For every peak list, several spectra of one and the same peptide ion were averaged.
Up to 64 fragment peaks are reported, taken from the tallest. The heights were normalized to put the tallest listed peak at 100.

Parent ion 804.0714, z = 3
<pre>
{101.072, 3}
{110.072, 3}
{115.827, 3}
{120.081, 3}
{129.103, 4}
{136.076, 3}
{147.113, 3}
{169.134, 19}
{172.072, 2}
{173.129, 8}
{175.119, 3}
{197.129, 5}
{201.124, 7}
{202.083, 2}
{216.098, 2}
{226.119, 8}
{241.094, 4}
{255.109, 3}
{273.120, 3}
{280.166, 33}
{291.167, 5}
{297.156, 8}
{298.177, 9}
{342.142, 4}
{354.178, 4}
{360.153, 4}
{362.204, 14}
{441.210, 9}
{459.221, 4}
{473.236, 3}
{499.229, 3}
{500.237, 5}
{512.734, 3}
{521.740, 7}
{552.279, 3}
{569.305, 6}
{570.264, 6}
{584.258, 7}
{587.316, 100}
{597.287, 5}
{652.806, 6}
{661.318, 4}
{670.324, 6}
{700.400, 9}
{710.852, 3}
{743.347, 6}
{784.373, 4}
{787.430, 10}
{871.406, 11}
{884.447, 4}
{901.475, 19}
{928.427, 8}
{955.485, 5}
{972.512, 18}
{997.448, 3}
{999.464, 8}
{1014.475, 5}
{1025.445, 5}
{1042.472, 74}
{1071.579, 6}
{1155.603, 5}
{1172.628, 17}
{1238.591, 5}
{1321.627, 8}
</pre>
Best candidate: (ac)-SQ(deam)TVHFQGNPVTVANSIPQAGSK (98%)
Mods: acetylation on the N-terminus and deamidation on Q2; Formula: C104H164N30O36
Peak identities: 147.11 (y1), 291.17 (y3), 362.20 (y4), 587.32 (y6), 700.40 (y7), 787.43 (y8), 901.48 (y9), 972.51 (y10), 1071.58 (y11), 1172.63 (y12), 360.15 (b3), 459.22 (b4), 743.35 (b6), 871.41 (b7), 928.43 (b8), 1042.47 (b9), 521.74 (b9++), 570.26 (b10++), 1238.59 (b11), 670.32 (b12++), 129.10 (y1-H2O), 473.24 (y5-NH3), 569.31 (y6-H2O), 884.45 (y9-NH3), 955.49 (y10-NH3), 1155.60 (y12-NH3), 342.14 (b3-H2O), 441.21 (b4-H2O), 1025.45 (b9-NH3), 512.73 (b9-H2O++), 1321.63 (b12-H2O), 661.32 (b12-H2O++), 710.85 (b13-H2O++), 1014.48 (a9), 169.13 (int. PV-CO), 172.07 (int. GN), 173.13 (int. TV-CO), 197.13 (int. PV), 201.12 (int. TV), 202.08 (int. NS), 216.10 (int. AGS), 226.12 (int. PQ), 255.11 (int. ANS-H2O), 273.12 (int. ANS), 280.17 (int. PVT-H2O), 297.16 (int. PQA), 298.18 (int. PVT), 354.18 (int. PQAG), 101.07 (Q immonium), 110.07 (H immonium), 120.08 (F immonium)

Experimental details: Origin (species): Escherichia coli. Fragmentation = HCD.